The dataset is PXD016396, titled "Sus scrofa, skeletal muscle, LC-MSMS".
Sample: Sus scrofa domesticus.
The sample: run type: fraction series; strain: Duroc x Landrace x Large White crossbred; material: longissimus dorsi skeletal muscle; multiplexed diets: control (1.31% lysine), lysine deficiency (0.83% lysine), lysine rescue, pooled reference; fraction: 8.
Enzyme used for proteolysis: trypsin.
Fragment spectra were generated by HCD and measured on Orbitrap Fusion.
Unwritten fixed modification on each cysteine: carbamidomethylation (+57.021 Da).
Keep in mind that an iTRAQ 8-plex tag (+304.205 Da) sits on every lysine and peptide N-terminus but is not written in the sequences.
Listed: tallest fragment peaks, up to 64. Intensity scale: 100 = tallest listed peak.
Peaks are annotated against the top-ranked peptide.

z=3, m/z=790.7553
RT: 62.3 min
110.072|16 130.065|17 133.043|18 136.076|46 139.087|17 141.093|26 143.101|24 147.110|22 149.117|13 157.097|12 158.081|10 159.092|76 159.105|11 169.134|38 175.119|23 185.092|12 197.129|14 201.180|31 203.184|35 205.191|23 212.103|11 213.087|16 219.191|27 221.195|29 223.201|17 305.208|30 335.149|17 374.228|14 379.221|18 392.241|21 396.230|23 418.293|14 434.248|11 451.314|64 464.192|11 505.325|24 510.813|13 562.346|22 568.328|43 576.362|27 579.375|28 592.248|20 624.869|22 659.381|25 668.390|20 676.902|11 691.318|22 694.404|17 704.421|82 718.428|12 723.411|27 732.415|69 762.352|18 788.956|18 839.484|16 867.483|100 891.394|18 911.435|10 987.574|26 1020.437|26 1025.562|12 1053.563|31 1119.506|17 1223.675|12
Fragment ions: immonium C(cam) (133.04); immonium Y (136.08); immonium W (159.09); b1 (392.24); y4++ (396.23); y1 (451.31); b2 (505.33); y2-NH3 (562.35); b3 (576.36); y2 (579.38); y3 (694.40); b4 (704.42); a5 (839.48); b5 (867.48); y6 (987.57); a6 (1025.56); b6 (1053.56); b8 (1223.68)
Match: SIAQYWLGCPVPDQK
Conf.: 0.99
Mods: only the fixed ones
Monoisotopic mass: 2369.2663 Da
Matched intensity: 40%
Bond coverage: 12 of 14
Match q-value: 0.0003
Neutral mass: 2369.244 Da
Order not shown by the fragments: L7-G8, P10-V11